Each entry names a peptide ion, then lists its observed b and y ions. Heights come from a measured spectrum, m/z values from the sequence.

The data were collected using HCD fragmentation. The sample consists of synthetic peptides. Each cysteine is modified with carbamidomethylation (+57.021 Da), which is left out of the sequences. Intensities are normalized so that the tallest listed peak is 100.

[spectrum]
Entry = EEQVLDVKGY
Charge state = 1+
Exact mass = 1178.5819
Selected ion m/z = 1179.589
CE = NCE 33
peak_mz;Relative;Ion
239.103;1;y2
259.092;13;b2
367.198;54;y3
387.151;100;b3
466.266;23;y4
486.219;48;b4
581.293;24;y5
599.304;14;b5
694.377;10;y6
714.330;24;b6
793.445;3;y7
813.399;7;b7
921.504;1;y8
998.515;12;b9

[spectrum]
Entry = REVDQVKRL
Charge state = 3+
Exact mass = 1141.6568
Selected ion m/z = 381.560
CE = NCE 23
peak_mz;Relative;Ion
132.102;1;y1
208.653;3;y3++
250.627;3;b4++
258.187;11;y4++
286.151;10;b2
288.203;8;y2
314.656;4;b5++
322.216;26;y5++
379.730;4;y6++
385.219;19;b3
416.298;65;y3
429.264;4;y7++
493.785;1;y8++
500.246;100;b4
515.366;33;y4
628.305;45;b5
643.425;5;y5
727.373;5;b6
758.452;3;y6
986.563;1;y8

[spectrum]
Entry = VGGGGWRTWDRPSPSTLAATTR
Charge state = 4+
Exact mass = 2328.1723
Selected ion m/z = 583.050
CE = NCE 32
peak_mz;Relative;Ion
157.097;5;b2
175.119;4;y1
214.119;1;b3
276.167;2;y2
377.214;5;y3
448.251;10;y4
519.289;16;y5
536.752;1;b10++
551.299;2;y11++
629.349;5;y12++
632.373;3;y6
687.020;1;y18+++
706.028;2;y19+++
725.035;27;y20+++
733.420;2;y7
744.042;100;y21+++
779.902;1;y14++
798.887;2;b15++
830.426;1;y15++
849.411;10;b16++
905.953;3;b17++
917.505;1;y9
1101.590;1;y11

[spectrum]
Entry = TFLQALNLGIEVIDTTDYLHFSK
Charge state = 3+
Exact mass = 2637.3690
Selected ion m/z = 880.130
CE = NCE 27
peak_mz;Relative;Ion
249.123;100;b2
362.207;34;b3
561.303;21;b5
840.928;22;y14++
869.438;41;y15++
983.002;50;y17++
1039.544;57;y18++
1075.062;100;y19++
1111.542;58;y9
1195.634;33;y21++
1226.569;60;y10
1339.653;62;y11
1567.764;40;y13

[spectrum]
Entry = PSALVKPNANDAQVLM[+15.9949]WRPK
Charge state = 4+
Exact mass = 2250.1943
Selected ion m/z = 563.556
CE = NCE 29
peak_mz;Relative;Ion
147.113;18;y1
185.092;38;b2
244.166;28;y2
245.132;4;y5+++
256.129;17;b3
367.194;12;y5++
369.213;23;b4
400.267;12;y3
423.736;28;y6++
468.282;28;b5
473.271;24;y7++
520.265;8;y13+++
537.300;19;y8++
552.616;27;y14+++
554.293;57;b11++
572.818;13;y9++
586.346;43;y4
589.812;30;b12++
595.314;16;y15+++
628.337;21;y16+++
630.332;9;y10++
653.841;67;b13++
666.031;13;y17+++
670.019;9;b18+++
689.710;64;y18+++
703.375;26;b14++
718.721;100;y19+++
722.872;12;y12++
733.381;69;y5
828.420;48;y14++
846.465;50;y6
945.534;14;y7
992.552;9;b10
1178.616;9;b12

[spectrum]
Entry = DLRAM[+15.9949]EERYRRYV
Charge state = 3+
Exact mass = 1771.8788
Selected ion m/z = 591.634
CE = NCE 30
peak_mz;Relative;Ion
118.086;26;y1
229.118;27;b2
385.219;11;b3
437.251;8;y3
456.257;9;b4
456.762;41;y6++
521.283;100;y7++
732.334;27;b6
756.415;16;y5
829.433;9;y12++

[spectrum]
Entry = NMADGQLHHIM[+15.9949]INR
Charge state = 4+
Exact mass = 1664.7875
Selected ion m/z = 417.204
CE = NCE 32
peak_mz;Relative;Ion
175.119;41;y1
246.091;15;b2
289.162;40;y2
312.833;5;y7+++
331.686;12;y5++
350.527;4;y8+++
400.216;56;y6++
402.246;64;y3
412.221;46;y10+++
450.563;34;y11+++
468.745;100;y7++
474.242;31;y12+++
525.287;48;y8++
549.281;46;y4
589.317;6;y9++
617.827;74;y10++
662.365;42;y5
675.341;55;y11++
710.859;11;y12++
799.424;50;y6
936.483;9;y7

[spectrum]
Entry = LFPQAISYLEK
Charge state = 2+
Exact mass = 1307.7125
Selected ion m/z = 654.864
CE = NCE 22
peak_mz;Relative;Ion
147.113;1;y1
261.160;6;b2
276.155;1;y2
358.213;1;b3
389.239;1;y3
476.261;1;y8++
486.271;1;b4
524.787;100;y9++
552.303;1;y4
557.308;1;b5
598.322;2;y10++
639.335;1;y5
670.392;1;b6
752.419;1;y6
757.424;1;b7
823.456;2;y7
920.488;1;b8
951.515;1;y8
1033.572;1;b9
1048.567;11;y9
1162.614;1;b10
1195.636;1;y10

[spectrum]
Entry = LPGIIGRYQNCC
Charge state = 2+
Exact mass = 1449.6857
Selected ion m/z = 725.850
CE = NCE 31
peak_mz;Relative;Ion
179.048;22;y1
211.144;16;b2
268.166;70;b3
339.079;28;y2
381.250;36;b4
453.122;13;y3
494.334;8;b5
499.793;1;b9++
535.729;1;y8++
556.814;1;b10++
581.181;1;y4
620.782;2;y10++
636.830;4;b11++
669.308;100;y11++
707.456;6;b7
744.244;1;y5
870.520;1;b8
900.345;5;y6
957.367;73;y7
998.578;11;b9
1070.451;83;y8
1112.621;12;b10
1183.535;9;y9
1240.556;53;y10
1272.652;4;b11
1337.609;12;y11

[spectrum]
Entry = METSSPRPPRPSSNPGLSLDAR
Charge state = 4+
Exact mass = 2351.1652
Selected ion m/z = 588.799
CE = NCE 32
peak_mz;Relative;Ion
175.119;4;y1
237.637;1;y4++
246.156;68;y2
261.090;16;b2
281.153;1;y5++
337.695;1;y6++
361.183;7;y3
362.138;2;b3
414.732;4;y8++
457.244;1;y13+++
474.267;5;y4
508.912;1;b14+++
560.270;1;b16+++
561.299;23;y5
606.331;2;y17+++
607.312;1;y12++
635.341;3;y18+++
664.352;12;y19+++
674.383;7;y6
698.035;100;y20+++
705.843;1;b13++
731.405;5;y7
733.889;1;y14++
741.049;84;y21+++
762.865;23;b14++
782.416;5;y15++
828.457;5;y8
839.902;20;b16++
896.444;4;b17++
908.992;1;y17++
939.960;2;b18++
942.500;1;y9
952.508;1;y18++
1213.617;1;y12